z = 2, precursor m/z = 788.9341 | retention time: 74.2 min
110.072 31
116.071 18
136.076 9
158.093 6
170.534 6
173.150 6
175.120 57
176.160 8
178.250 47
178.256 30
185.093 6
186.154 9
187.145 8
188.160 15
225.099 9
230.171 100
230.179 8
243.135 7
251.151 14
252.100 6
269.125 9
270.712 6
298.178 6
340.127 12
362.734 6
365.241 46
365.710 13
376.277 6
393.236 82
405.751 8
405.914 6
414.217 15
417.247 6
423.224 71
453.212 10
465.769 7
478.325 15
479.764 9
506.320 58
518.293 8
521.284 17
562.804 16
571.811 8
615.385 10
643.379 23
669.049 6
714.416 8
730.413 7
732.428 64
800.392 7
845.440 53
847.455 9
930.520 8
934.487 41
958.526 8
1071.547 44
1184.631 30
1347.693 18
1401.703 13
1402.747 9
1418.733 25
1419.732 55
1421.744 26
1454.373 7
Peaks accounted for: y1 +R = 175.120, y3 +LE = 417.247, y4 +T = 518.293, y6 +IT = 732.428, y7 +D = 847.455, y8 +S = 934.487, y9 +H = 1071.547, y10 +L = 1184.631, b1 +(tmt)-Y = 393.236, b2 +L = 506.320, b3 +H = 643.379, b4 +S = 730.413, b5 +D = 845.440, b5²⁺ = 423.224, b6 +I = 958.526, b6²⁺ = 479.764, b10 = 1402.747, y1-NH3 = 158.093, y6-H2O = 714.416, b5-H2O²⁺ = 414.217, b7-H2O²⁺ = 521.284, b8-H2O²⁺ = 571.811, a1 = 365.241, a2 = 478.325, a3 = 615.385, HS internal = 225.099, LE internal = 243.135, LH internal = 251.151, HSD internal = 340.127, LHSD internal = 453.212, Imm-H = 110.072, Imm-Y = 136.076, cleaved tag = 230.171
Candidate: (tmt)-YLHSDITTLER
Assignment confidence: 0.99
Modifications: a TMT 6/10/11-plex tag on the N-terminus | Elemental formula: C67[13C]4H114N17[15N]O22 | Intensity explained: 68% | Cleavages seen: 9 of 10 | From protein: UvrABC system protein B (uvrB, B8FYX8) | Measured neutral mass: 1575.854 Da

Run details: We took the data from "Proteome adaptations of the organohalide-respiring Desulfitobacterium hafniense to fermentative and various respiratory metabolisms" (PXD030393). Species of origin: Desulfitobacterium hafniense DCB-2. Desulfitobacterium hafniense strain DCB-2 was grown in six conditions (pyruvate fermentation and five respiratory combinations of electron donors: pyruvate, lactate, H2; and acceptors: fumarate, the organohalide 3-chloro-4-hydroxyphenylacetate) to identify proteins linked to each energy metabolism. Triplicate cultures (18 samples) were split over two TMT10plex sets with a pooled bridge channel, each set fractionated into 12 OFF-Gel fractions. Recorded for this sample: strain: DCB-2; material: cells; extract: OFF-Gel peptide fraction; fraction: 05. enzyme=trypsin. Fragment spectra were generated by HCD and measured on Orbitrap Fusion Lumos.